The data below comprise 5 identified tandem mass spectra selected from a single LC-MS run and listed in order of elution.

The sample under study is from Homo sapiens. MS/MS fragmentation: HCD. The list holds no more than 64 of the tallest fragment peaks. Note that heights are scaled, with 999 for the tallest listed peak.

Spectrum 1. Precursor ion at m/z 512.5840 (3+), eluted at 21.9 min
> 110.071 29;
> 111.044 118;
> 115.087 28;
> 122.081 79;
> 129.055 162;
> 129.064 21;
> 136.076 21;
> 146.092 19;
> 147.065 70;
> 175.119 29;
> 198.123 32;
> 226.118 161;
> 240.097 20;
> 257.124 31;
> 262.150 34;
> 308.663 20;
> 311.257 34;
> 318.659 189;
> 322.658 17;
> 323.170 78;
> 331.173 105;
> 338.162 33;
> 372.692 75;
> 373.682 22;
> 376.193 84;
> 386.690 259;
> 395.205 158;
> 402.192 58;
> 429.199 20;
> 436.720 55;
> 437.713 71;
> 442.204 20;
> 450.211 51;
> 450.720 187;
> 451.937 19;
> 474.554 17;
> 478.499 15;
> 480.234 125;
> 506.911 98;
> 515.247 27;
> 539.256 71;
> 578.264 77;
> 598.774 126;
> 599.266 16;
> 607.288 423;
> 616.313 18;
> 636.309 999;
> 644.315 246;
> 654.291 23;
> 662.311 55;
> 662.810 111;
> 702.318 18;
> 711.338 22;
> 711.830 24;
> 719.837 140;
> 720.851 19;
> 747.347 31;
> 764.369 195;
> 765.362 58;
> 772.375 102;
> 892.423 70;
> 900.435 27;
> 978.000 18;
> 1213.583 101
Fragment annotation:
| m/z | ion |
|---|---|
| 175.119 | y1+ +R |
| 262.150 | y2+ +S |
| 376.193 | y3+ +N |
| 539.256 | y4+ +Y |
| 636.309 | y5+ +P |
| 318.659 | y5++ |
| 764.369 | y6+ +Q |
| 892.423 | y7+ +Q |
| 515.247 | y8++ +H |
| 607.288 | y10++ +PS |
| 719.837 | y12++ +PQ |
| 480.234 | y12+++ |
| 323.170 | b3+ +PPQ |
| 644.315 | b6+ +PSH |
| 322.658 | b6++ |
| 772.375 | b7+ +Q |
| 386.690 | b7++ |
| 900.435 | b8+ +Q |
| 450.720 | b8++ |
| 747.347 | y6-NH3+ |
| 373.682 | y6-H2O++ |
| 437.713 | y7-H2O++ |
| 598.774 | y10-NH3++ |
| 662.311 | y11-H2O++ |
| 662.810 | y11-NH3++ |
| 711.338 | y12-NH3++ |
| 442.204 | b8-NH3++ |
| 506.911 | parent-NH3+++ |
| 198.123 | PQ-CO internal |
| 226.118 | PQ internal |
| 257.124 | QQ internal |
| 450.211 | QPSH internal |
| 578.264 | PSHQQ internal |
| 110.071 | imm(H) |
| 136.076 | imm(Y) |
Potential peptides: {"PPQPSHQQPYNSR": "confident"}
From protein: ELL-associated factor 1 (EAF1, Q96JC9)
Species: Homo sapiens
Order not fixed by the main ion series: P2-Q3, P4-S5

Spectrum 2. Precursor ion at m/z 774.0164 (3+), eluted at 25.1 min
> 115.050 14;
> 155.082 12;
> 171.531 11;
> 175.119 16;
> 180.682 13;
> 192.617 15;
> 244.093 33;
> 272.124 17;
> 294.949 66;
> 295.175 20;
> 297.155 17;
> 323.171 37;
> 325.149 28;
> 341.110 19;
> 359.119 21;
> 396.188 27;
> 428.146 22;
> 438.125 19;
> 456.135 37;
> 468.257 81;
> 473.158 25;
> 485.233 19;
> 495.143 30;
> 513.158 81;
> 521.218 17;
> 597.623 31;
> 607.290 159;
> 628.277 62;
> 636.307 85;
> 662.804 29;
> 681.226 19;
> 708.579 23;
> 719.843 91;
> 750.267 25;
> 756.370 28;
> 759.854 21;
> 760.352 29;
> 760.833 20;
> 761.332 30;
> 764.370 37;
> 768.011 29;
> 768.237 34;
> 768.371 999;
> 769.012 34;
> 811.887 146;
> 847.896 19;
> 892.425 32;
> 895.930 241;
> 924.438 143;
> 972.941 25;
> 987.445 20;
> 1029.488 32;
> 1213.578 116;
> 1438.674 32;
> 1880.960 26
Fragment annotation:
| m/z | ion |
|---|---|
| 175.119 | y1+ +R |
| 636.307 | y5+ |
| 764.370 | y6+ +Q |
| 892.425 | y7+ +Q |
| 1029.488 | y8+ +H |
| 1213.578 | y10+ +PS |
| 607.290 | y10++ |
| 1438.674 | y12+ +PQ |
| 719.843 | y12++ |
| 768.371 | y13++ +P |
| 811.887 | y14++ +S |
| 895.930 | y16++ +PA |
| 924.438 | y17++ +G |
| 115.050 | b2+ +GG |
| 244.093 | b3+ +E |
| 359.119 | b4+ +D |
| 473.158 | b5+ +N |
| 972.941 | b19++ |
| 662.804 | y11-NH3++ |
| 759.854 | y13-NH3++ |
| 341.110 | b4-H2O+ |
| 456.135 | b5-NH3+ |
| 513.158 | b6-NH3+ |
| 768.011 | parent-H2O+++ |
| 155.082 | GP internal |
| 323.171 | PPQ internal |
| 760.352 | y13-NH3++ isotope |
Potential peptides: {"GGEDNGPASPPQPSHQQPYNSR": "confident"}
From protein: ELL-associated factor 1 (EAF1, Q96JC9)
Species: Homo sapiens
Order not fixed by the main ion series: P7-A8, P11-Q12, P13-S14, P18-Y19, N20-S21

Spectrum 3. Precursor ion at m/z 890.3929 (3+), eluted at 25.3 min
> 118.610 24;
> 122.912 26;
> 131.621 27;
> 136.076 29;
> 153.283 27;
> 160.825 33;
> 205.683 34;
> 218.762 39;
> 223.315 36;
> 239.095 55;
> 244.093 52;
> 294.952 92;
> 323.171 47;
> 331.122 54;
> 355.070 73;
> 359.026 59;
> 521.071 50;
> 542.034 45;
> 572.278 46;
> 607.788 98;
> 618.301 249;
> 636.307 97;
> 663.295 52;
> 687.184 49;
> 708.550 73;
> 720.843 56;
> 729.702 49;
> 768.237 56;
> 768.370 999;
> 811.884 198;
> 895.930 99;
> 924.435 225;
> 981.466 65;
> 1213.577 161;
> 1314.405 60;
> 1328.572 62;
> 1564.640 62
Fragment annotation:
| m/z | ion |
|---|---|
| 636.307 | y5+ |
| 1213.577 | y10+ |
| 768.370 | y13++ +PPQ |
| 811.884 | y14++ +S |
| 895.930 | y16++ +PA |
| 924.435 | y17++ +G |
| 981.466 | y18++ +N |
| 618.301 | y5-H2O+ |
| 244.093 | b3-H2O+ |
| 331.122 | b4-H2O+ |
| 323.171 | PPQ internal |
| 136.076 | imm(Y) |
Potential peptides: {"SSSSGGEDNGPASPPQPSHQQPYNSR at M+1": "probable"}
From protein: ELL-associated factor 1 (EAF1, Q96JC9)
Species: Homo sapiens
Order not fixed by the main ion series: S1-D8, P11-A12, P14-Q16, P17-Q21, P22-R26

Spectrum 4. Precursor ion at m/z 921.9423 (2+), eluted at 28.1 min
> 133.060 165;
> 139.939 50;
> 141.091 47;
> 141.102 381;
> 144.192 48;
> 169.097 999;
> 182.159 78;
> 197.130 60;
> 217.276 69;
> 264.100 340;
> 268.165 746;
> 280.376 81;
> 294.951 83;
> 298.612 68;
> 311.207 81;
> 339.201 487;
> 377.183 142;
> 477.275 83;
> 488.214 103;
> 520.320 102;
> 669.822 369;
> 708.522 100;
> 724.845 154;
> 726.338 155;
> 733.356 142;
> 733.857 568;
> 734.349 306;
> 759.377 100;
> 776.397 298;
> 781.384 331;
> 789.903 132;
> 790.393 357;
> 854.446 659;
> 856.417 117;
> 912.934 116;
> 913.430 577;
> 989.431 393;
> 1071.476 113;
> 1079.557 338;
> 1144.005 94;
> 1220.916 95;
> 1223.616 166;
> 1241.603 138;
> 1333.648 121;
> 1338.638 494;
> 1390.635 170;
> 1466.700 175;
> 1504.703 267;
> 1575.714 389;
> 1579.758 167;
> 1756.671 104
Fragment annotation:
| m/z | ion |
|---|---|
| 133.060 | y1+ +N |
| 264.100 | y2+ +M |
| 377.183 | y3+ +L |
| 989.431 | y9+ |
| 1390.635 | y13+ |
| 1575.714 | y15+ +AN |
| 169.097 | b2+ +PA |
| 268.165 | b3+ +V |
| 339.201 | b4+ +A |
| 854.446 | b9+ |
| 1079.557 | b11+ +PQ |
| 1223.616 | b13+ +GS |
| 1338.638 | b14+ +N[+0.9840] |
| 669.822 | b14++ |
| 1466.700 | b15+ +Q |
| 733.857 | b15++ |
| 790.393 | b16++ +L |
| 488.214 | y4-NH3+ |
| 724.845 | b15-H2O++ |
| 781.384 | b16-H2O++ |
| 141.102 | a2+ |
| 311.207 | a4+ |
| 912.934 | parent-H2O++ |
| 913.430 | parent-NH3++ |
Potential peptides: {"PAVANGTSRPQGSN[+0.9840]QLMN": "confident"}
From protein: ELL-associated factor 1 (EAF1, Q96JC9)
Species: Homo sapiens
Order not fixed by the main ion series: P1-A2, G6-R9, P10-Q11, G12-S13

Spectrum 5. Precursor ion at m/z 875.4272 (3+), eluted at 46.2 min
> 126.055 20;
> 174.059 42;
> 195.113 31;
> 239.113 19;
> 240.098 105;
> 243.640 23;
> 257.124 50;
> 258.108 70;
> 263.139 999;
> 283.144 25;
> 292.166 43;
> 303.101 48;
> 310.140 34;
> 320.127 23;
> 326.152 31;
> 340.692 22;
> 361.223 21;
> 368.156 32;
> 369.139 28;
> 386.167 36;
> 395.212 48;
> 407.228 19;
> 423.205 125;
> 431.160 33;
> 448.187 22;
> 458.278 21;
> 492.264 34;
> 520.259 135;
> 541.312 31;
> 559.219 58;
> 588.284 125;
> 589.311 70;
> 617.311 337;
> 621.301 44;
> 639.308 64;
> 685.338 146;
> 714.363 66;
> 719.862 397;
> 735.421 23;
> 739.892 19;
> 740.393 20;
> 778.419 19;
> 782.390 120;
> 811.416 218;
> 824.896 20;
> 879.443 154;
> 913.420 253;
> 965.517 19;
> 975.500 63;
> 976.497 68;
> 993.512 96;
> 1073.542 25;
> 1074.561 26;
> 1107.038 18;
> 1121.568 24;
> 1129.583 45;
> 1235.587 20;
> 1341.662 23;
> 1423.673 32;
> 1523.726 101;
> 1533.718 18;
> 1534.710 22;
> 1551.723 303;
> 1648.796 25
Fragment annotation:
| m/z | ion |
|---|---|
| 263.139 | y2+ +PF |
| 588.284 | y5+ +PPM |
| 685.338 | y6+ +P |
| 782.390 | y7+ +P |
| 879.443 | y8+ +P |
| 976.497 | y9+ +P |
| 1073.542 | y10+ +P |
| 174.059 | b1+ +[+42.0106]-M |
| 303.101 | b2+ +E |
| 431.160 | b3+ +Q |
| 559.219 | b4+ +Q |
| 913.420 | b7+ +PTR |
| 1235.587 | b10+ +PPQ |
| 1423.673 | b12+ +TS |
| 1551.723 | b13+ +Q |
| 824.896 | b14++ +P |
| 1533.718 | b13-H2O+ |
| 1534.710 | b13-NH3+ |
| 1107.038 | b20-H2O++ |
| 1523.726 | a13+ |
| 195.113 | PP internal |
| 240.098 | EQ-H2O internal |
| 257.124 | QQ internal |
| 258.108 | EQ internal |
| 292.166 | PPP internal |
| 326.152 | PPM internal |
| 368.156 | EQQ-H2O internal |
| 386.167 | EQQ internal |
| 423.205 | PPPM internal |
| 520.259 | PPPPM internal |
| 617.311 | PPPPPM internal |
| 639.308 | PPQTSQ internal |
Potential peptides: {"[+42.0106]-MEQQPTRPPQTSQPPPPPPPMPF": "confident"}
From protein: ELL-associated factor 1 (EAF1, Q96JC9)
Species: Homo sapiens
Order not fixed by the main ion series: P5-R7, P8-Q10, T11-S12, P19-M21, P22-F23